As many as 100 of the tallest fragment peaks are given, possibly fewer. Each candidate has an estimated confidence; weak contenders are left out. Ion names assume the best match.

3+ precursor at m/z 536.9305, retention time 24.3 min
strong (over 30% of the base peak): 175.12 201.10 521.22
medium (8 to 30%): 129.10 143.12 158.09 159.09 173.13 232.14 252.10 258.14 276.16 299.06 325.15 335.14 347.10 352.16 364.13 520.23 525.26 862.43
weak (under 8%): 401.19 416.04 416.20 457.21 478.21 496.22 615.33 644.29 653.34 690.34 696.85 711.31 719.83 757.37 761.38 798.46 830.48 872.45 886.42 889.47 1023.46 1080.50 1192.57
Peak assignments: y2 +EK at 276.16; y8 at 889.47; y11 +SSE at 1192.57; y12^2+ +L at 653.34; y13^2+ +S at 696.85; y1-18 at 129.10; y2-18 at 258.14; y8-17 at 872.45
Best match: DTSLSSEGNTKVNEK (90%)
Elemental formula: C64H109N19O29; Intensity explained: 9%; Bond coverage: 5 of 14; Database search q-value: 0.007; From protein: Transcription factor 20 (Tcf20, Q9EPQ8); Residues the ladder does not order: D1-T2, S5-E7, G8-N13, E14-K15

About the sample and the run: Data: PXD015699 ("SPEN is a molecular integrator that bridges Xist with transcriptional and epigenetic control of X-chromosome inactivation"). Material from Mus musculus was analysed. Conditions of this sample: material: nuclear extract; extract: GFP-trap immunoprecipitate. enzyme=trypsin. Instrument: Q Exactive HF-X, HCD.